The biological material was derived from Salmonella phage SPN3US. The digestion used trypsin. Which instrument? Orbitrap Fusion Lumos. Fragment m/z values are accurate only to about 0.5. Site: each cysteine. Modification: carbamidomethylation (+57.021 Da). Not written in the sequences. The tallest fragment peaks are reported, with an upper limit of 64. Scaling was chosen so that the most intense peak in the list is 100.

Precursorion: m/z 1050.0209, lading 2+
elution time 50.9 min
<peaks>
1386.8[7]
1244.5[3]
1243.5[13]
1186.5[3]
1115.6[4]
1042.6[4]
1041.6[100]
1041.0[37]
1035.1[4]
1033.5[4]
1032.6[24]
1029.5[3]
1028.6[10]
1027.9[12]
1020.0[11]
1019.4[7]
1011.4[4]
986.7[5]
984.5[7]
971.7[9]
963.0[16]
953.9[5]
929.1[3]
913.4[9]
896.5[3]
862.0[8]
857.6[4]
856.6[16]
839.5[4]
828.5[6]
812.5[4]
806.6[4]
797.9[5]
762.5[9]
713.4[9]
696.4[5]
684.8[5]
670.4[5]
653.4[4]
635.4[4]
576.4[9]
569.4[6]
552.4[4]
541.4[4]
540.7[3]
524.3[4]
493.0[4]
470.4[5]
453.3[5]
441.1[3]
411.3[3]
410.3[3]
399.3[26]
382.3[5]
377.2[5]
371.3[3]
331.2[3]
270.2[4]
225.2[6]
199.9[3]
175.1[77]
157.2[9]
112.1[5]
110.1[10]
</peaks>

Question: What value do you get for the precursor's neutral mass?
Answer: (m/z − 1.00728) × 2 = 2098.027 Da.

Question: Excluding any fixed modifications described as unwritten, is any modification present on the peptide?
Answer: None.

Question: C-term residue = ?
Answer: R, arginine.

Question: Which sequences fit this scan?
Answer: RIEAVTGEGAMATVHAQSDR [99%]

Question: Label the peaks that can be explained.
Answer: 110.1 = imm. H | 157.2 = y(1)-18 | 175.1 = y(1) | 270.2 = b(2) | 371.3 = a(3) | 377.2 = y(3) | 382.3 = b(3)-17 | 399.3 = b(3) | 453.3 = b(4)-17 | 470.4 = b(4) | 541.4 = a(5) | 552.4 = b(5)-17 | 569.4 = b(5) | 576.4 = y(5) | 653.4 = b(6)-17 | 670.4 = b(6) | 696.4 = y(6)-17 | 713.4 = y(6) | 762.5 = b(15)(2+) | 812.5 = y(7) | 828.5 = a(8) | 839.5 = b(8)-17 | 856.6 = b(8) | 857.6 = b(8) M+1 | 913.4 = y(8) or b(9) | 963.0 = b(19)(2+) or y(19)-18(2+) | 971.7 = y(19)(2+) | 1041.0 = p-18(2+) | 1243.5 = y(12) | 1244.5 = y(12) M+1 | 1386.8 = b(14)

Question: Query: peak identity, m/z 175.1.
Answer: The signal at m/z 175.1 is annotated y(1): the last residue (R), charge 1+.

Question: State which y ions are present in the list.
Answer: y1, y3, y5, y6, y7, y12 and y19.

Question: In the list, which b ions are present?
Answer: b2, b3, b4, b5, b6, b8, b14 and b15.